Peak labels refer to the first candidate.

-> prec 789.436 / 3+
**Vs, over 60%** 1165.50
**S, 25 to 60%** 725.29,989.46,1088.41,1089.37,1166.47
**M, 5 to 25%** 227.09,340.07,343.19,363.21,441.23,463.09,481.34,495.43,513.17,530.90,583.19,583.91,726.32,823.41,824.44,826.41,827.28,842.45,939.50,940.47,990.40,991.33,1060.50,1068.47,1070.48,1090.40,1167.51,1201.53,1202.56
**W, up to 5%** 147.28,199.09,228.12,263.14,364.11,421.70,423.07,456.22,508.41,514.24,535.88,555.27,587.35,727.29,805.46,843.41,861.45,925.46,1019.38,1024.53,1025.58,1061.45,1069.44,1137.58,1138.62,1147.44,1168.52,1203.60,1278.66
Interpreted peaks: 343.19 [y3+], 363.21 [y7++], 421.70 [b8++], 495.43 [b9++], 513.17 [b5+ or y5+], 583.19 [y11++], 725.29 [y7+], 726.32 [y7+ isotope], 826.41 [y8+], 827.28 [y8+ isotope], 842.45 [b8+], 843.41 [b8+ isotope], 939.50 [y9+], 989.46 [b9+], 990.40 [b9+ isotope], 1060.50 [a10+], 1068.47 [y10+], 1069.44 [y10+ isotope], 1088.41 [b10+], 1089.37 [b10+ isotope], 1165.50 [y11+], 1166.47 [y11+ isotope], 1201.53 [b11+], 1202.56 [b11+ isotope], 1278.66 [y12+]
Sequences that fit:
1) VKIDGLTDM(ox)VIPELTPDGLPVK 0.99
Modified residues: oxidation on M9
Elemental formula: C106H180N24O34S
Monoisotopic mass: 2365.2815 Da
Explained intensity: 67%
Bond coverage: 9 of 21
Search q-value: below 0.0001
From protein: Cell surface protein (HMPREF0389_01230, D6GSZ3)
Species: Filifactor alocis
Measured neutral mass: 2365.286 Da
Order taken from the database: V1-D8, P16-L19, P20-K22

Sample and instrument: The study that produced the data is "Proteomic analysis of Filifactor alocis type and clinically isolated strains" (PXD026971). The sample was taken from Filifactor alocis. Peptides were produced with trypsin as the protease. Precursors were fragmented using HCD; instrument: Orbitrap Fusion. Fragment tolerance: 0.5 m/z.